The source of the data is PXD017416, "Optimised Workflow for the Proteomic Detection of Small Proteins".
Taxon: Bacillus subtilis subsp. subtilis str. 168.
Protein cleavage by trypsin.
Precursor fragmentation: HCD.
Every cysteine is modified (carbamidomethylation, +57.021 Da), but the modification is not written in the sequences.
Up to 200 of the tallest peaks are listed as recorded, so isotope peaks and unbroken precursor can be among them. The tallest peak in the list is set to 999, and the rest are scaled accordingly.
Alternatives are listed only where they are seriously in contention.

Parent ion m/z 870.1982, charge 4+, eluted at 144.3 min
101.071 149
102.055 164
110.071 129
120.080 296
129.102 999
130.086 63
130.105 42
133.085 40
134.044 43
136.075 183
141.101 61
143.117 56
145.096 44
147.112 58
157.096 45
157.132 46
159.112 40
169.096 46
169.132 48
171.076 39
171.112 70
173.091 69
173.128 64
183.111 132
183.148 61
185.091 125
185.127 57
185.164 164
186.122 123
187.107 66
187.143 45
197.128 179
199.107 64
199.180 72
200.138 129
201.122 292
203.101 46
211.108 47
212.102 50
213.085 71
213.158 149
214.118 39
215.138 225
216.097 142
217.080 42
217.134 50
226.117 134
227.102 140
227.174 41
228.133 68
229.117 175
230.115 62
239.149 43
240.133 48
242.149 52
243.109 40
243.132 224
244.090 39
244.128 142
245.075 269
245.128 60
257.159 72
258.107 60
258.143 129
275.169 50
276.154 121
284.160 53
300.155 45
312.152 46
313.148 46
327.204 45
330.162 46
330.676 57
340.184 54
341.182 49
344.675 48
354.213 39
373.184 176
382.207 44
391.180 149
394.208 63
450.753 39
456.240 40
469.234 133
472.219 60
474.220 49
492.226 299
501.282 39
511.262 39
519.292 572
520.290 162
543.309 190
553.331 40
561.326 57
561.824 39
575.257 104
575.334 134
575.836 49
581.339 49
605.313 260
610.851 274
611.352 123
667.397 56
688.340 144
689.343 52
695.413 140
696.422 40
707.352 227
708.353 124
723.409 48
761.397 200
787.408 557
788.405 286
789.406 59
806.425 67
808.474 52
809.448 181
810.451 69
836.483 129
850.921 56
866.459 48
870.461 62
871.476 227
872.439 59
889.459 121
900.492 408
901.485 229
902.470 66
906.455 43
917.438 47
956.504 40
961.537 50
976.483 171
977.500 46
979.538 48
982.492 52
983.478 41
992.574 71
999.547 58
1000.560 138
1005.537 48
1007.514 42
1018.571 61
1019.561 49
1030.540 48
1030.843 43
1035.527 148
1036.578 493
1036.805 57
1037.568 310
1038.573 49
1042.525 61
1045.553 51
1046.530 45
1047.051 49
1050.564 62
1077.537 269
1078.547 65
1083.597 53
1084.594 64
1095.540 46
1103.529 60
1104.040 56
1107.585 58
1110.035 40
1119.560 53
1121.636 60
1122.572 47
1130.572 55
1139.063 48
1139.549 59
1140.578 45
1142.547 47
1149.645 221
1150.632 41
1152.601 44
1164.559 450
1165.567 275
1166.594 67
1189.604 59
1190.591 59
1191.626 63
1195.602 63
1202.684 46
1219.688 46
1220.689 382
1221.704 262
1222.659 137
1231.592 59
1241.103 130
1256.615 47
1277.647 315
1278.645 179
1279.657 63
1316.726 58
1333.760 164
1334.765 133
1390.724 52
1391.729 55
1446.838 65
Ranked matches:
- VRGM(ox)DIVIVTTANTDEEARELLTQVGMPFQK (0.90)
Mods: oxidation on M4
Theoretical neutral mass: 3476.7643 Da
Precursor error: -0.2 ppm
Explained intensity: 29%
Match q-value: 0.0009
Organism: Bacillus subtilis
Precursor neutral mass: 3476.764 Da
Stretches of unproven order: V1-D5, T14-E17, A18-R19, E20-L22, T23-Q24, G26-M27, P28-F29
Fragment ions:
129.102 → y_1-H2O
519.292 → y_4
787.408 → b_7
900.492 → b_8
120.080 → b_2-NH3^2+
788.405 → b_7 isotope
707.352 → y_6
809.448 → y_14^2+
373.184 → internal PFQ
102.055 → immonium E
520.290 → y_4 isotope
101.071 → immonium Q
1035.527 → y_9
688.340 → b_6
258.143 → y_2-NH3
708.353 → y_6 isotope
575.257 → b_5
257.159 → y_2-H2O
806.425 → y_7
1084.594 → b_10-NH3 isotope
130.086 → y_1-NH3
394.208 → b_7^2+
1103.529 → y_19^2+
789.406 → b_7 2nd isotope
1231.592 → y_22-NH3^2+
999.547 → b_9
147.112 → y_1
1104.040 → y_19^2+ isotope
1391.729 → y_12 isotope
1083.597 → b_10-NH3
689.343 → b_6 isotope
1390.724 → y_12
275.169 → y_2
723.409 → b_7-CH4SO
1139.063 → y_20^2+
344.675 → b_6^2+
917.438 → y_8-NH3
1046.530 → y_18^2+
239.149 → b_2-NH3
130.105 → y_1-H2O isotope
511.262 → b_5-CH4SO
501.282 → y_4-H2O
450.753 → b_8^2+